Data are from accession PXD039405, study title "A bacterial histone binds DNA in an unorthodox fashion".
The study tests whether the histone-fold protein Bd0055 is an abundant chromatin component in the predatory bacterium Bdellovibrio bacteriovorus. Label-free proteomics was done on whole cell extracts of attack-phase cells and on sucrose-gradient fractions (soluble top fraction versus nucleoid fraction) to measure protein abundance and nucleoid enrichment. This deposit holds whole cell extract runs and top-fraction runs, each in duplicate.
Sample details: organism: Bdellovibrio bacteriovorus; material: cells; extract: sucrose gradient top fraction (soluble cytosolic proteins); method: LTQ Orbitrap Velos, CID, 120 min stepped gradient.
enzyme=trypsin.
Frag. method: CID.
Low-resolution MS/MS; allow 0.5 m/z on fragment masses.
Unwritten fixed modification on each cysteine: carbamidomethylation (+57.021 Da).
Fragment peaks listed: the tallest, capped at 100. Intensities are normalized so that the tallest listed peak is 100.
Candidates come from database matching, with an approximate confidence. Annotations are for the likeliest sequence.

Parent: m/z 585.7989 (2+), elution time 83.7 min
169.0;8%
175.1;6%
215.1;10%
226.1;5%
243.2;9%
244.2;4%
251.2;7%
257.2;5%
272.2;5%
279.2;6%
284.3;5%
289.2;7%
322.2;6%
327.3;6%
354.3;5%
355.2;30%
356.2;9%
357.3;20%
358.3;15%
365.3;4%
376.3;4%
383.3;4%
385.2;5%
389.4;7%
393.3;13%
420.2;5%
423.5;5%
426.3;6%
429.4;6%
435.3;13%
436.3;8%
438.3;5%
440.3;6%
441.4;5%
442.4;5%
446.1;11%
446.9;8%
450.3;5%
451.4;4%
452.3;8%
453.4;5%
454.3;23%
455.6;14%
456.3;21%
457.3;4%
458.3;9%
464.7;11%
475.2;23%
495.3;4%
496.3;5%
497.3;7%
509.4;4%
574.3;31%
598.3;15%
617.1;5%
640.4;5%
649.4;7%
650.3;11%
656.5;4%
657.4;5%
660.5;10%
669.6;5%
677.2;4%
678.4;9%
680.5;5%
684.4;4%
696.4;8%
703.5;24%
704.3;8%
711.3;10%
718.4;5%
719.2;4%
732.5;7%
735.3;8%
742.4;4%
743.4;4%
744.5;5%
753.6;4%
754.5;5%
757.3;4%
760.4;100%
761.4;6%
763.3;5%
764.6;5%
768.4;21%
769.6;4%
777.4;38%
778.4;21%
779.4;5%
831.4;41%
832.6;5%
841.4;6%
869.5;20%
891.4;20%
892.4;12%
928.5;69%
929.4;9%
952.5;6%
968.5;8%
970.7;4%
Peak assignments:
  175.1 y1
  215.1 a2
  243.2 b2
  289.2 y2
  322.2 b3-H2O
  383.3 a4
  393.3 b4-H2O
  450.3 b5-H2O
  458.3 y3-NH3
  464.7 y8(2+)
  475.2 y3
  574.3 y4
  678.4 b7-H2O
  696.4 b7
  742.4 y6-H2O
  760.4 y6
  761.4 y6 13C
  831.4 y7
  832.6 y7 13C
  928.5 y8
  929.4 y8 13C
Potential peptides: {"EIPAGEVWNR": "99%"}
Mods: none | Chemical formula: C52H79N15O16 | Calculated monoisotopic mass: 1169.5829 Da | Precursor error: +0.3 ppm | Explained intensity: 36% | Backbone bonds with an ion: 7 of 9 | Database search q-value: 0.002 | Protein's organism: Bdellovibrio bacteriovorus | Order not shown by the fragments: E1-I2, G5-E6